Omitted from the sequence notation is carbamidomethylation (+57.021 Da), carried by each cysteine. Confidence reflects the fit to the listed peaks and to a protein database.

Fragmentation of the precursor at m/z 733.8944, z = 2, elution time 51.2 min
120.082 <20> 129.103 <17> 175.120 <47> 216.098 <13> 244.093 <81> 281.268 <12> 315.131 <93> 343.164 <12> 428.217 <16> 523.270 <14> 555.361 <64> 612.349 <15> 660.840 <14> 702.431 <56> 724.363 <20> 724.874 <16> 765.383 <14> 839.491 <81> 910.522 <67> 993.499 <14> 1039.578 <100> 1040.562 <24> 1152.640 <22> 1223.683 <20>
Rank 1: NEAIEAHFPALVR
Chance of being right: 99%
Formula: C66H103N19O19 | Calculated monoisotopic mass: 1465.7678 Da | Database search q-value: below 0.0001 | Organism: Brucella abortus | Neutral mass: 1465.774 Da | Order not fixed by the main ion series: N1-E2, P9-V12
Peak annotations:
Imm-F 120.08
y1 175.12
a2 216.10
b2 244.09
b3 315.13
b4 428.22
y5 555.36
y11 2+ 612.35
y6 702.43
y7 839.49
y8 910.52
y9 1039.58
y10 1152.64
y11 1223.68

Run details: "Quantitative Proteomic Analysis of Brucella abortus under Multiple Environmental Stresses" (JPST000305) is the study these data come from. The sample material stems from Brucella abortus. Recorded for this sample: strain: 104-M; material: cells. Enzymatic digestion was performed using trypsin. The mass spectrometer used for acquisition was Q Exactive.